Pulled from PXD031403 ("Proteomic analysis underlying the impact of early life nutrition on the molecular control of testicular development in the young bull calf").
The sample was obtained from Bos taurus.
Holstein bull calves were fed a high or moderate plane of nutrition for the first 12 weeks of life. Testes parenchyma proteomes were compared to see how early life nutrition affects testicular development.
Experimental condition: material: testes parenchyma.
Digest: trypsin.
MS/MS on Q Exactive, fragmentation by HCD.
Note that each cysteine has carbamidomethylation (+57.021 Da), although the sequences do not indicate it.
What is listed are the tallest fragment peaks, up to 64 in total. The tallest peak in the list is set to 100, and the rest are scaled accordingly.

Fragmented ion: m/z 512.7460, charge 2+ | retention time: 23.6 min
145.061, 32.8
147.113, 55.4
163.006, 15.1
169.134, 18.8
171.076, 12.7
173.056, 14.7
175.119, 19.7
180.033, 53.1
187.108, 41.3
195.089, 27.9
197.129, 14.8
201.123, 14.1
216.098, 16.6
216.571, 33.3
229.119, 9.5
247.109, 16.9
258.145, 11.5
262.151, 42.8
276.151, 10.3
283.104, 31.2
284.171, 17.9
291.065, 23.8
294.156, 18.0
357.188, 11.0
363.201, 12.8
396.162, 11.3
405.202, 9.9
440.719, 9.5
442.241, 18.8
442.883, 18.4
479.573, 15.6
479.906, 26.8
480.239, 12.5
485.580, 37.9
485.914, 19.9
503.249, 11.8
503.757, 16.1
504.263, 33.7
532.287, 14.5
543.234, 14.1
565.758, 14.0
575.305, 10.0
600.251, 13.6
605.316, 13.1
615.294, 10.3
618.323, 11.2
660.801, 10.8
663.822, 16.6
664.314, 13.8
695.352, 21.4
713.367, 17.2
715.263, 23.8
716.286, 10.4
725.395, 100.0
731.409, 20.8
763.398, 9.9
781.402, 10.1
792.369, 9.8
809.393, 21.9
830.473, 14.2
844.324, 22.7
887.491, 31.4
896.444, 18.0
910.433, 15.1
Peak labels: 145.061 (b2+), 147.113 (y1+), 216.098 (b3+), 284.171 (y2+), 405.202 (y6++), 440.719 (y7++), 532.287 (y4+), 695.352 (y5+), 792.369 (y6-NH3+), 809.393 (y6+)
Match: SGANYTFHK, 0.99
Modifications: none
Molecular formula: C46H65N13O14
Theoretical neutral mass: 1023.4774 Da
Precursor error: +0.1 ppm
Cleavages seen: 6 of 8
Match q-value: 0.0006
From protein: Drebrin-like protein (DBNL, A6H7G2)
Organism: Bos taurus
Observed mass: 1023.477 Da
Termini: one end was not made by the enzyme